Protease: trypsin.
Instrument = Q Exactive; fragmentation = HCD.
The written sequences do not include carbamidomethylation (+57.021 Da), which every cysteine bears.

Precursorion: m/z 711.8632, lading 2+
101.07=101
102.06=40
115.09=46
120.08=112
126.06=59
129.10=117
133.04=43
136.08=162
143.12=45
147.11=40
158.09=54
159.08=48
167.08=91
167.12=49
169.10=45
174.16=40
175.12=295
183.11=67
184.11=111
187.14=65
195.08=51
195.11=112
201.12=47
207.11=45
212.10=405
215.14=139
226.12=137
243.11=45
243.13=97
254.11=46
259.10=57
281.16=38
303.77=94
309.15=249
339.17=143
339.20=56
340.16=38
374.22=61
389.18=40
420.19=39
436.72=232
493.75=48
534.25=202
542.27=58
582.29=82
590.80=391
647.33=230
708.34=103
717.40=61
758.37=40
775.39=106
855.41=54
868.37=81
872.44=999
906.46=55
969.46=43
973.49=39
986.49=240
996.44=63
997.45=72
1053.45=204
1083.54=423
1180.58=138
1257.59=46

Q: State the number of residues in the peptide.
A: Peptide length = 12 residues.

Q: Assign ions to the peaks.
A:
101.07  imm Q
102.06  imm E
133.04  imm C(cam)
158.09  y1-NH3
167.12  int. PP-CO
175.12  y1
184.11  int. PN-CO
195.11  int. PP
212.10  int. PN
215.14  a2
226.12  int. PQ
243.13  b2
309.15  int. PPN
339.20  int. PQL
340.16  int. NPQ
374.22  y3
436.72  y7(2+)
493.75  y8(2+)
534.25  y4
542.27  y9(2+)
582.29  y10-NH3(2+)
590.80  y10(2+)
647.33  y5
758.37  y6-NH3
775.39  y6
855.41  y7-NH3
872.44  y7
969.46  y8-NH3
986.49  y8
1083.54  y9

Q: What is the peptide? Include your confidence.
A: LEPPNPQLCAQR, very high, 99%

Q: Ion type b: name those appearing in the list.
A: b2.

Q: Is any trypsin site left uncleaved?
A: Missed sites: 0.